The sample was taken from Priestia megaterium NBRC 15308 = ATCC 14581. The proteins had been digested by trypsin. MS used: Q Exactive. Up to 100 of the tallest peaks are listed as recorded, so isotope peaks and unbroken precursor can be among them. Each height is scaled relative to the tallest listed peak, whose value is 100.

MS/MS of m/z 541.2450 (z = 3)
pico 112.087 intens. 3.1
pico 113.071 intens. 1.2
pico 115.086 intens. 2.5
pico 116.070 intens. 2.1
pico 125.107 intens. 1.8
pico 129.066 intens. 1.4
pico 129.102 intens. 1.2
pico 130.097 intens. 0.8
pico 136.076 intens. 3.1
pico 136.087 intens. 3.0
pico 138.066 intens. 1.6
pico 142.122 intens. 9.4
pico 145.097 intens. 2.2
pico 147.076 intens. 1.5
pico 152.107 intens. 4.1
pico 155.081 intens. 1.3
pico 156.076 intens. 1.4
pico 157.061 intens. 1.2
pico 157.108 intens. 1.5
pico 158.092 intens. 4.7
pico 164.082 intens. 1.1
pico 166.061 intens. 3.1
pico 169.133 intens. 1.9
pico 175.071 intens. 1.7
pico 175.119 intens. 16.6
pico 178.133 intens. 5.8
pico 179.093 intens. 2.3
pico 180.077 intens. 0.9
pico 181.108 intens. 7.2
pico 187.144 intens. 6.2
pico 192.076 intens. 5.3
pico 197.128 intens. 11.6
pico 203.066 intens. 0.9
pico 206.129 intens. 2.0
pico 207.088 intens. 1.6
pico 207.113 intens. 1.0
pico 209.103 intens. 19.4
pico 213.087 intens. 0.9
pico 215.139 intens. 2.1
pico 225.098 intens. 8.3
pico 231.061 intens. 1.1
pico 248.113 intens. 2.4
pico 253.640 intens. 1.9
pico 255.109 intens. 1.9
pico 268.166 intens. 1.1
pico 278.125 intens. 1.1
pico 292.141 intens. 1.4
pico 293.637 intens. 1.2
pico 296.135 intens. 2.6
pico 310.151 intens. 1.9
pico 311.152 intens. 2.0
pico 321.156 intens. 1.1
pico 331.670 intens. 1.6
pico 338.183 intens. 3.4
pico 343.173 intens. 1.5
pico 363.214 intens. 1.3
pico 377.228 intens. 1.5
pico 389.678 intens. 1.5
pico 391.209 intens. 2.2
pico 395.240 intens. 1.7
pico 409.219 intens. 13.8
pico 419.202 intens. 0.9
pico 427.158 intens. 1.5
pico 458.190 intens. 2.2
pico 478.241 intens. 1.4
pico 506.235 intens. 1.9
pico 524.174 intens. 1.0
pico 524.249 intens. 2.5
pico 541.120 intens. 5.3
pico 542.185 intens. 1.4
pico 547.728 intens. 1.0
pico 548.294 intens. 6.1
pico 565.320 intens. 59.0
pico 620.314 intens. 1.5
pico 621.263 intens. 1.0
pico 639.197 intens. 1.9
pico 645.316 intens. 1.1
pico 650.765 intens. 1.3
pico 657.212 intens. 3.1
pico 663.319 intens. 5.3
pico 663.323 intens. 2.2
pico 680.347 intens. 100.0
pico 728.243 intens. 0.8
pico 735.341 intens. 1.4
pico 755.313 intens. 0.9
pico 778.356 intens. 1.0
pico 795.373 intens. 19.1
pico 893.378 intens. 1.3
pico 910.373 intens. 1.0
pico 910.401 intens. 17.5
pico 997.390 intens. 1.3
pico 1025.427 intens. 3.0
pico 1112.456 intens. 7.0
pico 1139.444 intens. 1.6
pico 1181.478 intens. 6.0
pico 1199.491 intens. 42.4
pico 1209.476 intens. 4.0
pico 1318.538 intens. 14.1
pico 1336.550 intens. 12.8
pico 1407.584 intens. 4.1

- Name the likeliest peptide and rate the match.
  LTAHSSDDDDRAYR (very strong, 99%)

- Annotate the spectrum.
  175.119 (y1); 338.183 (y2); 409.219 (y3); 565.320 (y4); 680.347 (y5); 795.373 (y6); 910.401 (y7); 1025.427 (y8); 1112.456 (y9); 1199.491 (y10); 1336.550 (y11); 1407.584 (y12); 215.139 (b2); 157.108 (y1-18); 158.092 (y1-17); 321.156 (y2-17); 391.209 (y3-18); 548.294 (y4-17); 663.319 (y5-17); 331.670 (y5-18^2); 389.678 (y6-17^2); 893.378 (y7-17); 547.728 (y9-18^2); 1181.478 (y10-18); 1318.538 (y11-18); 197.128 (b2-18); 268.166 (b3-18); 187.144 (a2); 147.076 (SS-28 internal); 157.061 (SS-18 internal); 175.071 (SS internal); 181.108 (AH-28 internal); 203.066 (SD internal); 207.088 (HS-18 internal); 209.103 (AH internal); 225.098 (HS internal); 231.061 (DD internal); 278.125 (AHS-18 internal); 292.141 (TAH-18 internal); 296.135 (AHS internal); 310.151 (TAH internal); 343.173 (DRA internal); 427.158 (HSSD internal); 506.235 (DRAY internal); 112.087 (imm(R-17)); 136.076 (imm(Y))

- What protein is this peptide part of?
  2-oxoisovalerate dehydrogenase subunit alpha (bfmBAA, A0A0B6AK65), residues 249 to 262.

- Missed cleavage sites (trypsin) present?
  Yes, 1; the enzyme did not cut after R11.